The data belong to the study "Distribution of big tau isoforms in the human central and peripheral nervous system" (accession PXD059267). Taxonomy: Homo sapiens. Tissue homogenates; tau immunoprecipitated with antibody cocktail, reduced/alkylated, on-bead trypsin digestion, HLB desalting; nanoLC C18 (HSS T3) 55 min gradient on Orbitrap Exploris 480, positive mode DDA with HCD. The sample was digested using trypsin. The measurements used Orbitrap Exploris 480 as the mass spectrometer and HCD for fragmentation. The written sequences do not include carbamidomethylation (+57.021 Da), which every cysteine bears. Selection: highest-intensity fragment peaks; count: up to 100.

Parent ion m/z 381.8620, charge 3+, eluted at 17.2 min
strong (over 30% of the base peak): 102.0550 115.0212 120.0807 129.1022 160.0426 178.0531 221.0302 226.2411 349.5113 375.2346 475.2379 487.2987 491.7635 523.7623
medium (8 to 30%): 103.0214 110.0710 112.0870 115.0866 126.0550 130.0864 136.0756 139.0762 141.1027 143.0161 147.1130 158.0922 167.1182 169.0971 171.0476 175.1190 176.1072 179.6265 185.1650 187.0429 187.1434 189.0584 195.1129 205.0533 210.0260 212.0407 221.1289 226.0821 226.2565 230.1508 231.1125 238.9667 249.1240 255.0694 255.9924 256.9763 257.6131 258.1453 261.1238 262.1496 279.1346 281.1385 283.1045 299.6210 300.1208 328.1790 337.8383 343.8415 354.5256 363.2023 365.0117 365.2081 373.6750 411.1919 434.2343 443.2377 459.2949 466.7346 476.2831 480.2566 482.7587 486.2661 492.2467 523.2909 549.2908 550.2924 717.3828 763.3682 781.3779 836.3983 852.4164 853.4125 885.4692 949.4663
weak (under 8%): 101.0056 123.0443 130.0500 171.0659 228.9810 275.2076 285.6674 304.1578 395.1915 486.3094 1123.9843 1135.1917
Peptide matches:
* PPPAEEM[+15.9949]TKK: 99%
Chemical formula: C49H82N12O17S
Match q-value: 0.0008
Specificity: one end was not made by the enzyme
Order not fixed by the main ion series: M7-T8
Explained peaks: y1+ 147.1130, y2+ 275.2076, y4+ 523.2909, y4++ 262.1496, y6+ 781.3779, y7+ 852.4164, y8+ 949.4663, y8++ 475.2379, y9++ 523.7623, y9+++ 349.5113, b2+ 195.1129, b4+ 363.2023, b5+ 492.2467, y1-H2O+ 129.1022, y1-NH3+ 130.0864, y3-H2O++ 179.6265, y4-CH4SO+ 459.2949, y4-CH4SO++ 230.1508, y6-CH4SO+ 717.3828, y6-H2O+ 763.3682, y8-CH4SO+ 885.4692, y8-CH4SO++ 443.2377, y9-CH4SO++ 491.7635, a2+ 167.1182, immonium E 102.0550